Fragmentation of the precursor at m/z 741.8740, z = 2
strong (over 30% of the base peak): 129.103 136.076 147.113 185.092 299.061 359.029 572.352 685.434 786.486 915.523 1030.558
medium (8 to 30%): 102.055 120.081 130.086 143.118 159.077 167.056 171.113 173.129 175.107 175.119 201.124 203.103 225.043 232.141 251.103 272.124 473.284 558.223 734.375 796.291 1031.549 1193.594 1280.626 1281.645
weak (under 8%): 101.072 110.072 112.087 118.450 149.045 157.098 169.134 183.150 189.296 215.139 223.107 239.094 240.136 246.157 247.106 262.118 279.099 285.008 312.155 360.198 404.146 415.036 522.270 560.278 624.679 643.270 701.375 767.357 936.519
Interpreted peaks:
101.072  immonium Q
102.055  immonium E
112.087  immonium R-NH3
136.076  immonium Y
175.107  a2
175.119  y1
185.092  b2-H2O
203.103  b2
215.139  int TL
223.107  int SY-CO
232.141  y2
251.103  int SY
272.124  b3-H2O
279.099  int YD
360.198  y3
473.284  y4
572.352  y5
685.434  y6
786.486  y7
915.523  y8
1030.558  y9
1280.626  y11
Proposed peptide: TTSYDETLVLQGR [99%]
Mods: none | Chemical formula: C63H103N17O24 | Calculated monoisotopic mass: 1481.7362 Da | Share of listed intensity explained: 44% | Backbone bonds with an ion: 10 of 12 | From protein: RNA cytidine acetyltransferase (Tb05.3C6.740, Q582B4) | Location: 239-251 | Species: Trypanosoma brucei

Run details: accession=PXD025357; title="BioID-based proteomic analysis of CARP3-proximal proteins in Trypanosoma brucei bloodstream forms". The material is from Trypanosoma brucei. Sample details: material: cells; time: bloodstream form. Proteolysis: trypsin. MS instrument: Q Exactive. Fragment peaks have been charge-reduced to 1+ wherever their charge could be determined.